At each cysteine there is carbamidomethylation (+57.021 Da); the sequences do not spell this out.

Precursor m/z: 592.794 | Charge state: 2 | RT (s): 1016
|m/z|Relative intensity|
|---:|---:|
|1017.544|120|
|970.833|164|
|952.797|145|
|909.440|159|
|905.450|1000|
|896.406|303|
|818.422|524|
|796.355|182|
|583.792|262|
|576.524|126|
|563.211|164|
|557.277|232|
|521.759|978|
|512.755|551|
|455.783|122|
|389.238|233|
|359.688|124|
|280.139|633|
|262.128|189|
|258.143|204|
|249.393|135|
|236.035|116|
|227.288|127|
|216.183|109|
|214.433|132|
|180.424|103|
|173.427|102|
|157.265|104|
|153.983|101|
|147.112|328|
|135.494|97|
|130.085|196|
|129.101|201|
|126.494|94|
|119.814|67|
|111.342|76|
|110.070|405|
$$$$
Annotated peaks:
147.112  y1
389.238  y3
818.422  y7
905.450  y8
521.759  y9^2
557.277  y10^2
280.139  b3
796.355  b8
909.440  b9
129.101  y1-H2O
130.085  y1-NH3
258.143  y2-H2O
512.755  y9-H2O^2
262.128  b3-H2O
583.792  precursor-H2O^2
110.070  H immonium
Best candidate: AAHSGKEDLEK
Assignment confidence: 99%
PTMs: none | Elemental formula: C49H81N15O19 | Theoretical neutral mass: 1183.5833 Da | Backbone bonds with an ion: 7 of 10 | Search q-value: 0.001 | Protein: Aldehyde dehydrogenase (Fjoh_2967, A5FFM7) | Organism: Flavobacterium johnsoniae | Observed mass: 1183.573 Da | Order not fixed by the main ion series: G5-D8

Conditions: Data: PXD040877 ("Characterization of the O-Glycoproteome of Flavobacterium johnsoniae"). organism=Flavobacterium johnsoniae UW101. Protease for the digest: trypsin. Analysis was carried out on Orbitrap Fusion Lumos.